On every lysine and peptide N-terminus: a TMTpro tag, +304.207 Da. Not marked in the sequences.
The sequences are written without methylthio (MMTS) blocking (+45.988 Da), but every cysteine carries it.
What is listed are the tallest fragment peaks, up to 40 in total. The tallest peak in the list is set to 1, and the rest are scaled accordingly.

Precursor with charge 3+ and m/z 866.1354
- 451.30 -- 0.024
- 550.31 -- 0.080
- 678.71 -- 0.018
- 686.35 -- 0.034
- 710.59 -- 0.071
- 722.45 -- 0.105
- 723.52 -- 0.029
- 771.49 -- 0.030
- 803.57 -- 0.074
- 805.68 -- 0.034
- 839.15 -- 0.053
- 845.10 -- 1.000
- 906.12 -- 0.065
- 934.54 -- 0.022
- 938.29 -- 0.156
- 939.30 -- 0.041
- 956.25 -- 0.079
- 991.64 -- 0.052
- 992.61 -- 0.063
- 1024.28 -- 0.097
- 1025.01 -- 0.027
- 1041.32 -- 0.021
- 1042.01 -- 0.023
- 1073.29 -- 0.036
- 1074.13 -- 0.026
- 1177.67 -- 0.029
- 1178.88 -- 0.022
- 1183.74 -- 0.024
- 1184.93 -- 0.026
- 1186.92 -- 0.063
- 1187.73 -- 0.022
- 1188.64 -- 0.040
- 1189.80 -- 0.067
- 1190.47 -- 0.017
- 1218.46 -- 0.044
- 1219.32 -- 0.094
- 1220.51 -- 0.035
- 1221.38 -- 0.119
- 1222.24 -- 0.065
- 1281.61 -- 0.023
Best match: FSM(+15.99)PGFKGEGPDGDVK
Estimated probability: 99%
Modifications: oxidation on M3 | Formula: C98[13C]21H185N21[15N]6O34S | Calculated monoisotopic mass: 2595.3825 Da | Precursor error: +0.7 ppm | Bond coverage: 9 of 15 | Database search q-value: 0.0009 | Source protein: Neuroblast differentiation-associated protein AHNAK (AHNAK, Q09666) | Taxon: Homo sapiens
Assigned peaks: 451.30 is y_1, 550.31 is y_2, 686.35 is b_3, 710.59 is b_7++, 722.45 is y_4, 723.52 is y_4 isotope, 803.57 is b_9++, 805.68 is y_10++, 934.54 is y_6, 938.29 is b_12++, 956.25 is y_13++, 991.64 is y_7, 1024.28 is b_14++, 1073.29 is y_15++, 1177.67 is y_9

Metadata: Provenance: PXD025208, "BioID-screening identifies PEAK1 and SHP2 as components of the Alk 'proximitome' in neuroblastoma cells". This sample is of Homo sapiens origin. Sample details: strain: neuroblastoma cell line expressing inducible ALK-BirA*; material: cells; extract: streptavidin pull-down of biotinylated proteins. The digestion used trypsin. MS/MS on Orbitrap Fusion Lumos, fragmentation by CID. MS2 resolution: low (0.5 m/z tolerance).